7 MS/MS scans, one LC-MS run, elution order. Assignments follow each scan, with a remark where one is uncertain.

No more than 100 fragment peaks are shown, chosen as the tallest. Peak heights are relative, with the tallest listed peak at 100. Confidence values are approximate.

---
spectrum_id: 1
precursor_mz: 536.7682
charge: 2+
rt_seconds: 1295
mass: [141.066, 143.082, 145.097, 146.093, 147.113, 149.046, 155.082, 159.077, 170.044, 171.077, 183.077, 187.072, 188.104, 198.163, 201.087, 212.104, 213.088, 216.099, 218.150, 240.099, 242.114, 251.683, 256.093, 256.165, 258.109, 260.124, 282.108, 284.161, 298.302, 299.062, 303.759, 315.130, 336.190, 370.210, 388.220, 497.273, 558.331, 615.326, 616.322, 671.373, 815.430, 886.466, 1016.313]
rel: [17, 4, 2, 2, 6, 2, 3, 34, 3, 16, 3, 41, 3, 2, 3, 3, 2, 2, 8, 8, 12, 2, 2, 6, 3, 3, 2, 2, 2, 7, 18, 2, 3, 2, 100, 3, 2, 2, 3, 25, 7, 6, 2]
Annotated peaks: 143.082 int. P[+15.9949]G-CO; 147.113 y1; 159.077 a2; 171.077 int. P[+15.9949]G; 183.077 int. EA-H2O; 187.072 b2; 201.087 int. EA; 216.099 int. AGS; 218.150 y2; 240.099 b3-H2O; 242.114 int. P[+15.9949]GA; 258.109 b3; 284.161 int. P[+15.9949]GI; 315.130 b4; 336.190 y7^2; 370.210 y4-H2O; 388.220 y4; 558.331 y6; 671.373 y7; 815.430 y9; 886.466 y10
Best match: GEAGSP[+15.9949]GIP[+15.9949]GAK 75%; or something else 25%
Observed mass: 1071.522 Da

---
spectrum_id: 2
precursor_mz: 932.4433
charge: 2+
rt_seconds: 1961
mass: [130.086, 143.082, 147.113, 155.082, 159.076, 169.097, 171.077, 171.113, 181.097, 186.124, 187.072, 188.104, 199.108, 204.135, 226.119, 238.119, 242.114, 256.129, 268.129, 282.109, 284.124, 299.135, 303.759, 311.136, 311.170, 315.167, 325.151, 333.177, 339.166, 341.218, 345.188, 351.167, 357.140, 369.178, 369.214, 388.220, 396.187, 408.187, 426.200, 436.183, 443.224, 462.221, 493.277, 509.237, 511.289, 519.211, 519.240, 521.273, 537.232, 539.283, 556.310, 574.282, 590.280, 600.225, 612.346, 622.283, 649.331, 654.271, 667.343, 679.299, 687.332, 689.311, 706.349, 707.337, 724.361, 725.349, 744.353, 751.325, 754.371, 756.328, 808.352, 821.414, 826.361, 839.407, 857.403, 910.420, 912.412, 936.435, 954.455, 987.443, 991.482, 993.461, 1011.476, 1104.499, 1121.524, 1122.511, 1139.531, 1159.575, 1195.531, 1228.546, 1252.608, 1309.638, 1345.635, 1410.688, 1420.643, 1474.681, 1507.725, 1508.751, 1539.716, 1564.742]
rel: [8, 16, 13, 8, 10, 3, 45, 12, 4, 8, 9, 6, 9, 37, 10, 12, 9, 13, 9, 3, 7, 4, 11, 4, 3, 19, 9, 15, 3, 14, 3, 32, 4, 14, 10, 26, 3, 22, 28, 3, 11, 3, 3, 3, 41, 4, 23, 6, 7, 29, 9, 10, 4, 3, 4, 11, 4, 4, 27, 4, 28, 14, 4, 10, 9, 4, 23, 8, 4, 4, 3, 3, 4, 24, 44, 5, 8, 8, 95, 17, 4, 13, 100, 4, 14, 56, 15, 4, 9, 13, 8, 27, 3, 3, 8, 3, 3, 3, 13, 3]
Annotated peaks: 130.086 y1-NH3; 143.082 int. P[+15.9949]G-CO; 147.113 y1; 155.082 int. GP; 159.076 a2; 169.097 int. PA; 171.077 int. P[+15.9949]G; 171.113 int. GI; 181.097 int. PT-H2O; 186.124 y2-H2O; 187.072 b2; 199.108 int. PT; 204.135 y2; 226.119 int. GPA; 238.119 int. GPT-H2O; 256.129 int. GPT; 268.129 int. P[+15.9949]GP; 282.109 b3-H2O; 315.167 y3-H2O; 325.151 int. GPP[+15.9949]G; 333.177 y3; 339.166 int. P[+15.9949]GPA; 357.140 b4; 369.178 int. P[+15.9949]GPT; 369.214 int. PTGI; 396.187 int. QGPP[+15.9949]; 426.200 int. P[+15.9949]GPTG; 436.183 b5-H2O; 462.221 y4; 519.240 y5; 537.232 b6-H2O; 539.283 int. P[+15.9949]GPTGI; 590.280 y6; 687.332 y7; 707.337 b8-H2O; 725.349 b8; 744.353 y8; 754.371 y16^2; 839.407 y18^2; 857.403 y9; 910.420 b10; 936.435 y10-H2O; 954.455 y10; 993.461 y11-H2O; 1011.476 y11; 1121.524 y12-H2O; 1122.511 y12-NH3; 1139.531 y12; 1252.608 y13; 1309.638 y14; 1345.635 b15; 1410.688 y15; 1507.725 y16
Best match: GEP[+15.9949]GPTGIQGPP[+15.9949]GPAGEEGK 70%; or something else 30%
Observed mass: 1862.872 Da

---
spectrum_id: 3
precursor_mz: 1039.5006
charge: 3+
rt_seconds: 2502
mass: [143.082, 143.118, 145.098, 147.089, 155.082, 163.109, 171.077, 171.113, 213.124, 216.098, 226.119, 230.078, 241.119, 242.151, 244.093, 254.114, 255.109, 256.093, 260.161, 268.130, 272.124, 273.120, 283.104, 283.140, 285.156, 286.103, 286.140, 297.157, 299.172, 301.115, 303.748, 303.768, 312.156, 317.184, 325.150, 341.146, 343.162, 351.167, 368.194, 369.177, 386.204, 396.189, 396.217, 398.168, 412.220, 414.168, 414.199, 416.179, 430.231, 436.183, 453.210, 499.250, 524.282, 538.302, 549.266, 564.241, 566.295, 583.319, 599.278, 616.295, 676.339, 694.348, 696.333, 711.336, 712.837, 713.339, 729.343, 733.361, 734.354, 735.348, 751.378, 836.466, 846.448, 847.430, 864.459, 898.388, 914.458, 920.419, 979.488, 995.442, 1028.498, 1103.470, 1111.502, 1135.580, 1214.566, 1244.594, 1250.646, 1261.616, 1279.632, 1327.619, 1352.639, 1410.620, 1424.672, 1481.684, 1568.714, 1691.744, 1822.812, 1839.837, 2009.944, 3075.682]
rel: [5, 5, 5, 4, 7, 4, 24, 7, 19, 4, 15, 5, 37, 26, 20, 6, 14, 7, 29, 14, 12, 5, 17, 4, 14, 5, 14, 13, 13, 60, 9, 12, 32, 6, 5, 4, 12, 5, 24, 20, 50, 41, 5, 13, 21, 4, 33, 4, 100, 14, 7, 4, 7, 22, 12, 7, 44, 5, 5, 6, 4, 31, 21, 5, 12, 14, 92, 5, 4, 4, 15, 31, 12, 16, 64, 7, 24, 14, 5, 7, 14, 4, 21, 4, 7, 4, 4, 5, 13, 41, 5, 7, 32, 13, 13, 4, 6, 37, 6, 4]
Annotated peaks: 143.082 int. P[+15.9949]G-CO; 143.118 int. GL-CO; 155.082 int. GP; 171.077 int. P[+15.9949]G; 171.113 int. GL; 216.098 a3; 226.119 int. PQ; 242.151 y2-H2O; 244.093 b3; 254.114 int. P[+15.9949]GT-H2O; 260.161 y2; 268.130 int. P[+15.9949]GP; 272.124 int. P[+15.9949]GT; 273.120 a4; 283.104 b4-H2O; 283.140 int. GPQ; 299.172 y3-H2O; 301.115 b4; 317.184 y3; 325.150 int. GPP[+15.9949]G; 343.162 int. TSGP; 386.204 a5; 396.189 b5-H2O; 412.220 y4-H2O; 414.199 b5; 416.179 int. P[+15.9949]GTSG; 430.231 y4; 453.210 int. P[+15.9949]GPQG; 524.282 int. PQGLQ; 566.295 int. P[+15.9949]GPQGL; 599.278 int. P[+15.9949]GENGK; 616.295 y6; 711.336 y7-H2O; 712.837 y14^2; 713.339 y14^2 isotope; 729.343 y7; 914.458 y9; 920.419 y19^2; 979.488 b11; 1028.498 y10; 1214.566 y12; 1327.619 y13; 1424.672 y14; 1481.684 y15; 1568.714 y16; 1822.812 y19-NH3; 1839.837 y19; 2009.944 y21
Best match: GDAGLP[+15.9949]GPQGLQGLP[+15.9949]GTSGPP[+15.9949]GENGKP[+15.9949]GEP[+15.9949]GP[+15.9949]K 65%; or something else 35%
Observed mass: 3115.480 Da

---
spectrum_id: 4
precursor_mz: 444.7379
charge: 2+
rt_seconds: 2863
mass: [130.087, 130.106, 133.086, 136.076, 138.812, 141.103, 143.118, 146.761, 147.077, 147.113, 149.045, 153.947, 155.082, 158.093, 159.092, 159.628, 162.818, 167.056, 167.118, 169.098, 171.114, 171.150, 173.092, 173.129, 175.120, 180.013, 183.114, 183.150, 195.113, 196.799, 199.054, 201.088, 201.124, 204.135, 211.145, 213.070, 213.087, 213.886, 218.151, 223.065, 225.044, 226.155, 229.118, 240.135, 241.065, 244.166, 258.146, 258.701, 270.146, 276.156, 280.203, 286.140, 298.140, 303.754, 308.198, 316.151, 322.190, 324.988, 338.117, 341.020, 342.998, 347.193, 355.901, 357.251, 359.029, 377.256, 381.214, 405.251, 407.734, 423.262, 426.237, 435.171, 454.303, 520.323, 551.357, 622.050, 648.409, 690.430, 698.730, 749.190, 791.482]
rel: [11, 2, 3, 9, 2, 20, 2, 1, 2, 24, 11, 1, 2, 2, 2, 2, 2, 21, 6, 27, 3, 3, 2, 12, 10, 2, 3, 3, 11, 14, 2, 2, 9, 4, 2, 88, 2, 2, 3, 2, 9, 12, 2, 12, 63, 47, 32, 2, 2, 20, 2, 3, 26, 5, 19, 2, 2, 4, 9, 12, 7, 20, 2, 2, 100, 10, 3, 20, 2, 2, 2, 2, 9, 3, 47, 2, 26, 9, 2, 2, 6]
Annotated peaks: 130.087 y1-NH3; 147.113 y1; 213.070 a2; 226.155 y2-H2O; 241.065 b2; 244.166 y2; 308.198 int. PPI; 338.117 b3; 357.251 y3; 405.251 int. PPPI; 435.171 b4; 454.303 y4; 551.357 y5; 648.409 y6
Best match: C[+39.9949]PPPPIPK 75%; or something else 25%
Observed mass: 887.461 Da

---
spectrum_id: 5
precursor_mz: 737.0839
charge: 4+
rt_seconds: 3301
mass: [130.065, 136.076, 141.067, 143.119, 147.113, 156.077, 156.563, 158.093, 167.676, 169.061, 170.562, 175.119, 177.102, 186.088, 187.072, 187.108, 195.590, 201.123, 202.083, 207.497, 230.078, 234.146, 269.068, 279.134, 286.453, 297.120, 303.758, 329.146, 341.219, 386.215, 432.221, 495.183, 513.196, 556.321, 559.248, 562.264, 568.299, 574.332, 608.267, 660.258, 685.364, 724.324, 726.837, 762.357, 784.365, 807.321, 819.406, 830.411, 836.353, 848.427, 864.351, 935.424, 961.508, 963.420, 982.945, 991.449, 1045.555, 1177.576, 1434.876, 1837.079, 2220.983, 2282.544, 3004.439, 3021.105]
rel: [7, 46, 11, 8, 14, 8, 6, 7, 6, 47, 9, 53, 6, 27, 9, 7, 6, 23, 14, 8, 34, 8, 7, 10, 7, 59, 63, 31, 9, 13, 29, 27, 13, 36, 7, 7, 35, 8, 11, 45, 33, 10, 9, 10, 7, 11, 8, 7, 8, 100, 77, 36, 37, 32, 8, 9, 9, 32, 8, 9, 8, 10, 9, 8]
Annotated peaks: 136.076 Y immonium; 156.077 b3-H2O^2; 158.093 y1-NH3; 175.119 y1; 329.146 int. VND; 432.221 y4; 568.299 y10^2; 660.258 b6; 724.324 y6; 726.837 y13^2; 762.357 y14^2; 807.321 b7; 819.406 y7-H2O; 836.353 a8; 864.351 b8; 935.424 a9; 963.420 b9
Best match: GDRSEDFGVNDDLADSDARALYEAGER picked at isotope +2 85%; or something else 15%
Elemental formula: C120H183N37O50; Calculated mass: 2942.2915 Da; Observed mass: 2944.306 Da (M+2 peak)

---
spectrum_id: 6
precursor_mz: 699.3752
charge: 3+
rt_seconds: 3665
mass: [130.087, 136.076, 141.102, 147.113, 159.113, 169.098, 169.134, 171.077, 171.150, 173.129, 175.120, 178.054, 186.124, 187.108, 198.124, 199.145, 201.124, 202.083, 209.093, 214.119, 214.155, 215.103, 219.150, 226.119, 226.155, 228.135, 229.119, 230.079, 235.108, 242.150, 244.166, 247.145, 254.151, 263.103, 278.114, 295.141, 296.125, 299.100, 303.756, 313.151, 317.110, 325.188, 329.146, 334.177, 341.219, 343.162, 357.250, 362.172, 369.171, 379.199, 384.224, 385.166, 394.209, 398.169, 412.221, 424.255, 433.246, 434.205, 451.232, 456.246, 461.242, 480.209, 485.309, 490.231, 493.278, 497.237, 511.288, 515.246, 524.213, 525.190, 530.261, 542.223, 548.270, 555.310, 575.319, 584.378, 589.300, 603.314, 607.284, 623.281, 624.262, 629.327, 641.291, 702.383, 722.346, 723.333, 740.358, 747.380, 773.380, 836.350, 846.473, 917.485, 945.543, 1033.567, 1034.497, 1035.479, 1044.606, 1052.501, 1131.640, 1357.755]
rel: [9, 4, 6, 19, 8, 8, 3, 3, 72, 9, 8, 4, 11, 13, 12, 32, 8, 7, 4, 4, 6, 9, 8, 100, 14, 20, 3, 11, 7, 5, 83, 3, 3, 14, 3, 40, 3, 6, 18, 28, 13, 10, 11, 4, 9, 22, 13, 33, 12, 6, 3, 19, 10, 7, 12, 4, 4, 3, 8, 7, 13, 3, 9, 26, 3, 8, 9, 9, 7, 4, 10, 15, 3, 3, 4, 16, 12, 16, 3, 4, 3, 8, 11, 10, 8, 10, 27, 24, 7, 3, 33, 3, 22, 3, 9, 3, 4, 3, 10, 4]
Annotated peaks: 130.087 y1-NH3; 147.113 y1; 171.150 a2; 199.145 b2; 226.155 y2-H2O; 244.166 y2; 295.141 int. SPQ-H2O; 299.100 int. NN[+0.9840]S-H2O; 313.151 int. SPQ; 317.110 int. NN[+0.9840]S; 329.146 int. VNN[+0.9840]; 341.219 int. VQI; 343.162 int. DVQ; 357.250 y3; 362.172 int. VFD; 412.221 int. PQSV; 433.246 int. SVVF; 451.232 int. PQPQ; 456.246 int. DVQI; 461.242 int. VVFD; 485.309 y4; 490.231 int. FDVQ; 497.237 b5-H2O; 511.288 int. PQSVV; 515.246 b5; 584.378 y5; 722.346 b7-H2O; 723.333 b7-NH3; 740.358 b7; 846.473 y7; 945.543 y8; 1034.497 b10-H2O; 1035.479 b10-NH3; 1044.606 y9; 1052.501 b10; 1131.640 y10
Best match: VVNN[+0.9840]SPQPQSVVFDVQIPK 60%; or VVN[+0.9840]NSPQPQSVVFDVQIPK 40%
Taxon: Equus caballus; Observed mass: 2095.104 Da

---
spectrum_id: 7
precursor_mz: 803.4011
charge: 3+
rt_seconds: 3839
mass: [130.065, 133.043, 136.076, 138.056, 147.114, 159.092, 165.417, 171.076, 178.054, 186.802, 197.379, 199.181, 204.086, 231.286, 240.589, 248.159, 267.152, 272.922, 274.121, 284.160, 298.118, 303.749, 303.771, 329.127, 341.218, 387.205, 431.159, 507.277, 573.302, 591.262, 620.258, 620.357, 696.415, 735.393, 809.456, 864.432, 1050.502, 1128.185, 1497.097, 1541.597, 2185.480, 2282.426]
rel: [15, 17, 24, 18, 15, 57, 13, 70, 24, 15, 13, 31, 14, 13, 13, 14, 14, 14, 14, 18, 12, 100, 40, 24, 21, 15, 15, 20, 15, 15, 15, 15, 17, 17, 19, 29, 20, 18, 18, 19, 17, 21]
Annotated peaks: 133.043 C(cam) immonium; 147.114 y1; 159.092 W immonium; 199.181 a2; 248.159 y2; 387.205 b3; 507.277 y5; 573.302 b5; 620.357 y6; 735.393 y7; 864.432 y8; 1050.502 y9
Best match: LLC[+57.0215]SVIGGTEQAQWEDITGTTK picked at isotope +1 90%
Elemental formula: C103H167N27O37S; Calculated mass: 2406.1737 Da; Taxon: Equus caballus; Observed mass: 2407.181 Da (M+1 peak)

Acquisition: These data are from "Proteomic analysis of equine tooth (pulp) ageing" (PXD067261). Sample source (organism): Equus caballus. Proteins were digested with trypsin. The spectra were recorded on Q Exactive HF.